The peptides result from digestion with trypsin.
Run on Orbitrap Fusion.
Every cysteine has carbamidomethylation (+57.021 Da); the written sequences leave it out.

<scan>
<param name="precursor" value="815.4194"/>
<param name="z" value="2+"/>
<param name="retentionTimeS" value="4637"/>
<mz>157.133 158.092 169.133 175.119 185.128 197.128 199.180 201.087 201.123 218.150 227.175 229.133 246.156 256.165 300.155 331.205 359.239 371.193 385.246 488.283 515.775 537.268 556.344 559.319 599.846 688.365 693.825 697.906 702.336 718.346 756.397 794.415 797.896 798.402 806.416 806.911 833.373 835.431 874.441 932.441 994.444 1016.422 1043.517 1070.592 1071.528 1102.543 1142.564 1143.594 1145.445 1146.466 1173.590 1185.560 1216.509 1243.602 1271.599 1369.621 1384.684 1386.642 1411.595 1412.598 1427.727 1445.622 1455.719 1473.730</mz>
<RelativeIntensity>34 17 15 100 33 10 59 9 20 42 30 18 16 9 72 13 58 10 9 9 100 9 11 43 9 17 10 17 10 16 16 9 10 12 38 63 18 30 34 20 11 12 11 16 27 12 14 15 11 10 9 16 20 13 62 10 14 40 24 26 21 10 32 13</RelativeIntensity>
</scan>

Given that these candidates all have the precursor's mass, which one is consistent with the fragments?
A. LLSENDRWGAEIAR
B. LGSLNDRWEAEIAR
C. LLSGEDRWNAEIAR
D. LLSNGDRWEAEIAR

D - LLSNGDRWEAEIAR.

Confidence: secure, 99%
Peak identities:
m/z 175.119: y1+
m/z 515.775: y8++
m/z 806.911: prec-NH3++
m/z 1271.599: b11+
m/z 199.180: a2+
m/z 359.239: y3+
m/z 559.319: y5+
m/z 1386.642: y12-NH3+
m/z 806.416: prec-H2O++
m/z 157.133: int(IA-CO)
m/z 874.441: y7+
m/z 185.128: int(IA)
m/z 1455.719: b13+
m/z 227.175: b2+
m/z 1071.528: b9+
m/z 1427.727: a13+
m/z 201.123: int(LS)
m/z 158.092: y1-NH3+
m/z 688.365: y6+
m/z 756.397: b7+
m/z 246.156: y2+
m/z 1185.560: y10-NH3+
m/z 1142.564: b10+
m/z 1384.684: b12+
m/z 1243.602: a11+
m/z 693.825: y12-NH3++
m/z 702.336: y12++
m/z 201.087: int(EA)
m/z 488.283: y4+